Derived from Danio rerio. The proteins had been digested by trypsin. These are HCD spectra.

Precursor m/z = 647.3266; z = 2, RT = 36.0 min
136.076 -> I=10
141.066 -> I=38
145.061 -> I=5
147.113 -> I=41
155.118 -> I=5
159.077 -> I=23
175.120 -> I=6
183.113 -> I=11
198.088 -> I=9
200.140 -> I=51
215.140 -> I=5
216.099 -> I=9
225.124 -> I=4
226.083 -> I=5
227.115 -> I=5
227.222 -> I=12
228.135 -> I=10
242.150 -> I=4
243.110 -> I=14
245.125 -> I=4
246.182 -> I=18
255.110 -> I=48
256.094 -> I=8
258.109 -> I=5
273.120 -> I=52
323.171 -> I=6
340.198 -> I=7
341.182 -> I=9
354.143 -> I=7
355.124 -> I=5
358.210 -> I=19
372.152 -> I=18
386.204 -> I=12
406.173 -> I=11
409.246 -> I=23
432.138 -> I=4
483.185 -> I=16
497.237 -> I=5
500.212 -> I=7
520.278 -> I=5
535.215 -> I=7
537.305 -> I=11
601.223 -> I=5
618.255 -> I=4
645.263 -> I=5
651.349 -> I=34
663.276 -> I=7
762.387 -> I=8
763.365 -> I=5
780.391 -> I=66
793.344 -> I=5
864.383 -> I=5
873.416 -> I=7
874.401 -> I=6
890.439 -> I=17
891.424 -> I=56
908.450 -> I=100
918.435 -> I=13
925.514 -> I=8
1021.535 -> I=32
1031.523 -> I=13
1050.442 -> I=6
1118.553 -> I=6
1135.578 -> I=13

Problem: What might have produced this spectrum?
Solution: GTNIQENQYVK - 0.99

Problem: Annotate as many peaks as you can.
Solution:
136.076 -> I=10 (imm Y)
141.066 -> I=38 (b2-H2O+)
145.061 -> I=5 (?)
147.113 -> I=41 (y1+)
155.118 -> I=5 (?)
159.077 -> I=23 (b2+)
175.120 -> I=6 (?)
183.113 -> I=11 (?)
198.088 -> I=9 (internal-TN-H2O)
200.140 -> I=51 (internal-NI-CO)
215.140 -> I=5 (?)
216.099 -> I=9 (internal-TN)
225.124 -> I=4 (?)
226.083 -> I=5 (?)
227.115 -> I=5 (?)
227.222 -> I=12 (?)
228.135 -> I=10 (internal-NI)
242.150 -> I=4 (internal-IQ)
243.110 -> I=14 (internal-NQ)
245.125 -> I=4 (a3+)
246.182 -> I=18 (y2+)
255.110 -> I=48 (b3-H2O+)
256.094 -> I=8 (b3-NH3+)
258.109 -> I=5 (internal-QE)
273.120 -> I=52 (b3+)
323.171 -> I=6 (?)
340.198 -> I=7 (?)
341.182 -> I=9 (?)
354.143 -> I=7 (internal-QEN-H2O)
355.124 -> I=5 (?)
358.210 -> I=19 (a4+)
372.152 -> I=18 (internal-QEN)
386.204 -> I=12 (b4+)
406.173 -> I=11 (internal-NQY)
409.246 -> I=23 (y3+)
432.138 -> I=4 (?)
483.185 -> I=16 (?)
497.237 -> I=5 (b5-NH3+)
500.212 -> I=7 (internal-QENQ)
520.278 -> I=5 (y4-NH3+)
535.215 -> I=7 (internal-ENQY)
537.305 -> I=11 (y4+)
601.223 -> I=5 (?)
618.255 -> I=4 (?)
645.263 -> I=5 (?)
651.349 -> I=34 (y5+)
663.276 -> I=7 (?)
762.387 -> I=8 (y6-H2O+)
763.365 -> I=5 (y6-NH3+)
780.391 -> I=66 (y6+)
793.344 -> I=5 (?)
864.383 -> I=5 (?)
873.416 -> I=7 (?)
874.401 -> I=6 (?)
890.439 -> I=17 (y7-H2O+)
891.424 -> I=56 (y7-NH3+)
908.450 -> I=100 (y7+)
918.435 -> I=13 (?)
925.514 -> I=8 (?)
1021.535 -> I=32 (y8+)
1031.523 -> I=13 (?)
1050.442 -> I=6 (?)
1118.553 -> I=6 (y9-NH3+)
1135.578 -> I=13 (y9+)